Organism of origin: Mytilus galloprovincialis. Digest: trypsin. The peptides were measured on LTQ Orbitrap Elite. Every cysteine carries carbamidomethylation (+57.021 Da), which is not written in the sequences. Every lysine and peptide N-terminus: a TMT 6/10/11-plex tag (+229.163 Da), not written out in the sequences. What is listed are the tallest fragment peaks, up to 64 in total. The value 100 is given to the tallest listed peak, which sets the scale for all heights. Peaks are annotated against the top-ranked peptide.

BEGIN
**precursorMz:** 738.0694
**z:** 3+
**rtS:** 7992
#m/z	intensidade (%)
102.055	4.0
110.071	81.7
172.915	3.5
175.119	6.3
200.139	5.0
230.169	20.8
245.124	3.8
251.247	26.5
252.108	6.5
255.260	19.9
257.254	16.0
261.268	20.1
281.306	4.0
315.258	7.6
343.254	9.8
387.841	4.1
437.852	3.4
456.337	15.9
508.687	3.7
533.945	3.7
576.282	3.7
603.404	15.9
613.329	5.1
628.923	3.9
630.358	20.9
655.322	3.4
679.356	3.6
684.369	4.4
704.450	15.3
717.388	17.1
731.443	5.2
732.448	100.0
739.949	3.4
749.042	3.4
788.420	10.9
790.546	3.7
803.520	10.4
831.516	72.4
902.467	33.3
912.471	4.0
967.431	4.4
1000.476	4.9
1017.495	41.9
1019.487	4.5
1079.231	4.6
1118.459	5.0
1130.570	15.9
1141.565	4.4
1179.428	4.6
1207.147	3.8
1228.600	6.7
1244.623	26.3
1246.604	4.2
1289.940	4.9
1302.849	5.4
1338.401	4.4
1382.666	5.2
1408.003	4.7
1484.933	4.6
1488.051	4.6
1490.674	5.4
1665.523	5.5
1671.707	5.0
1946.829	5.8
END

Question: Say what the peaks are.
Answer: 102.055 = imm E, 110.071 = imm H, 175.119 = y1, 230.169 = tag ion, 245.124 = y2-NH3, 252.108 = internal-HN, 315.258 = a1, 343.254 = b1, 456.337 = b2, 603.404 = b3, 613.329 = y6-NH3, 630.358 = y6, 704.450 = a4, 717.388 = y7, 732.448 = b4, 788.420 = y8, 803.520 = a5, 831.516 = b5, 902.467 = y9, 1000.476 = y10-NH3, 1017.495 = y10, 1130.570 = y11, 1244.623 = y12

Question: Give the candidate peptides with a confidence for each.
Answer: IIFEVHNIDNASPATVSR
ID confidence: high

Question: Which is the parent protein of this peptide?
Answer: Dynein heavy chain, axonemal (MGAL_10B085544, A0A8B6FT09), residues 2388 to 2405 (shared; other genes: 1).

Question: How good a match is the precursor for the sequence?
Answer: The expected m/z is 738.0690, making the error +0.6 ppm.

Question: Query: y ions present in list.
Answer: y1, y6, y7, y8, y9, y10, y11 and y12.